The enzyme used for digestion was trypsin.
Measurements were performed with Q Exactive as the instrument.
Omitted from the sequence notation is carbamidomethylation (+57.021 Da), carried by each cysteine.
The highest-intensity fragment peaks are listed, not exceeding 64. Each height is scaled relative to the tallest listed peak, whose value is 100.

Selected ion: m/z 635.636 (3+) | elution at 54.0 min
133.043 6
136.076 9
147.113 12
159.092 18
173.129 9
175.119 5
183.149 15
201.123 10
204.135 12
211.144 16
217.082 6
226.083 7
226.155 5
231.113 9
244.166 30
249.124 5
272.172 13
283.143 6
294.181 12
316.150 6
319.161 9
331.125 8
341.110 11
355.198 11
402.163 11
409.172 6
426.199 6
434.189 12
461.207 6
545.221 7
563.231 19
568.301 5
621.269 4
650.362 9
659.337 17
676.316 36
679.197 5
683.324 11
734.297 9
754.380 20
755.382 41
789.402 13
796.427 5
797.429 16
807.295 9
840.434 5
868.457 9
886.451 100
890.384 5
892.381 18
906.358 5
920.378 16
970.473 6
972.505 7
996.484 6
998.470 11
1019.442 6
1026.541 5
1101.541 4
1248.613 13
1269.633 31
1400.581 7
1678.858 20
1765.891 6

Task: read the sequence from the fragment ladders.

Since the precursor at m/z 635.636 has charge 3+, its neutral mass is 1903.886 Da.

Beginning at water plus a proton (19.018), read the y ions from the C-terminus:
y1 147.113: +128.095 = K
y2 204.135: +57.022 = G
y3 319.161: +115.026 = D
y4 434.189: +115.028 = D
y5 563.231: +129.042 = E
y6 676.316: +113.085 = L/I
y7 789.402: +113.086 = L/I
y8 886.451: +97.049 = P
The last y ion falls 1018.44 short of MH+, which corresponds to a gap, left open

Beginning at a proton (1.007), read the b ions from the N-terminus:
b 734.297: +733.290 = a gap, left open
b 920.378: +186.081 = W
b 1019.442: +99.064 = V

What the steps support is [733.290]WVPLLEDDGK; they leave the rest open. L stands for leucine or isoleucine, which have the same mass.

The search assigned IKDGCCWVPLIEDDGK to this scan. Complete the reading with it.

Gap 733.290 -> IKDGC(+57.02)C(+57.02) (733.289)
Calculated mass 1903.881 Da; observed 1903.886 Da.

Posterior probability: 99%
Explained peaks: y8 = 886.451, y6 = 676.316, y5 = 563.231, imm(W) = 159.092, a7 = 892.381, b7 = 920.378, y7 = 789.402, y1 = 147.113, y2 = 204.135, y4 = 434.189, internal PLIEDD = 683.324, y3 = 319.161, b6 = 734.297, y5-H2O = 545.221, b8 = 1019.442, imm(C(cam)) = 133.043, internal PLIED = 568.301